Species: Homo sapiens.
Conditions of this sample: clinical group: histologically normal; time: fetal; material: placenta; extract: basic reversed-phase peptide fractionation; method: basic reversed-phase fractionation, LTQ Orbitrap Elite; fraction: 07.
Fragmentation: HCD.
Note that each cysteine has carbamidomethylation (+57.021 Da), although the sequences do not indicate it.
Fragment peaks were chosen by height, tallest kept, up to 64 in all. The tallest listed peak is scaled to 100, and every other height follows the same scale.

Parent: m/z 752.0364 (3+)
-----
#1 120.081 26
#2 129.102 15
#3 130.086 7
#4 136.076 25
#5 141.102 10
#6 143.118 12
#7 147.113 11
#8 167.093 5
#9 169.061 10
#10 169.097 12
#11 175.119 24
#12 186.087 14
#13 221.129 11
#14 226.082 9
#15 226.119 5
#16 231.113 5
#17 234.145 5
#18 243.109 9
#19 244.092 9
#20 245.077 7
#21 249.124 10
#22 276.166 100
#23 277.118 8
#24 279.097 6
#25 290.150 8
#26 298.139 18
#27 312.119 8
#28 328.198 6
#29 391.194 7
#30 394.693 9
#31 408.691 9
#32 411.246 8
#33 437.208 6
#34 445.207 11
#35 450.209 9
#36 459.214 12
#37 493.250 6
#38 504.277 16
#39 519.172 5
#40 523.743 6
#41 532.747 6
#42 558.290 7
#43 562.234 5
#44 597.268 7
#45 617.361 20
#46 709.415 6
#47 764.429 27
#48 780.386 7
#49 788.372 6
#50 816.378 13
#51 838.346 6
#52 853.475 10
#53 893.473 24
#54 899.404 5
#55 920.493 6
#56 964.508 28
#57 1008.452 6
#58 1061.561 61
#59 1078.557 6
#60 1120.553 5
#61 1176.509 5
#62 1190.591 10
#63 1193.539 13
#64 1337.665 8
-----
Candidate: GQGLHEGHTFEPAEFIIDTR, confident
Chemical formula: C100H148N28O32
Source protein: Filamin-A (FLNA, P21333)
Labelled peaks: y2+ = 276.166, y9+ = 1061.561, y8+ = 964.508, y6+ = 764.429, imm. F = 120.081, y1+ = 175.119, y7+ = 893.473, y5+ = 617.361, int. EPA = 298.139, y4+ = 504.277, b2+ = 186.087, b8+ = 816.378, b11+ = 1193.539, b9++ = 459.214, int. PA = 169.097, int. FEPA = 445.207, int. TF-CO = 221.129, int. PA-CO = 141.102, b2-NH3+ = 169.061, int. TF = 249.124, b9-H2O++ = 450.209, b3-NH3+ = 226.082, b3+ = 243.109, b8++ = 408.691, y11+ = 1337.665, int. FE = 277.118, y3+ = 391.194, b11++ = 597.268, int. PAEFI = 558.290, b5+ = 493.250, b10-H2O++ = 523.743, b10++ = 532.747, int. TF-H2O = 231.113, b9-H2O+ = 899.404, b11-NH3+ = 1176.509